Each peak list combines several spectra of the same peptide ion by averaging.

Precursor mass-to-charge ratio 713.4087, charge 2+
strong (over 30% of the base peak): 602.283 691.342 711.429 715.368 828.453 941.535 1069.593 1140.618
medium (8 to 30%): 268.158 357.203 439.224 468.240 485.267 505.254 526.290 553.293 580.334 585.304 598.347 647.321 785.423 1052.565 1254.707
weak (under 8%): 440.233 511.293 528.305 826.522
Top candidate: ATLAQLLLYYTR (secure, 99%)
Molecular formula: C67H108N16O18; Matched intensity: 85%; Bond coverage: 7 of 11; Stretches of unproven order: A1-L3, Y10-R12
Peak identities:
mz,ion
439.224,y3
602.283,y4
715.368,y5
828.453,y6
941.535,y7
1069.593,y8
1140.618,y9
357.203,b4
485.267,b5
598.347,b6
711.429,b7
1052.565,y8-NH3
526.290,y8-H2O 2+
268.158,b3-H2O
468.240,b5-NH3
580.334,b6-H2O
553.293,LLYY internal
440.233,y3 M+1

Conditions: The sample material stems from Zea mays. For these spectra the fragmentation method was CID.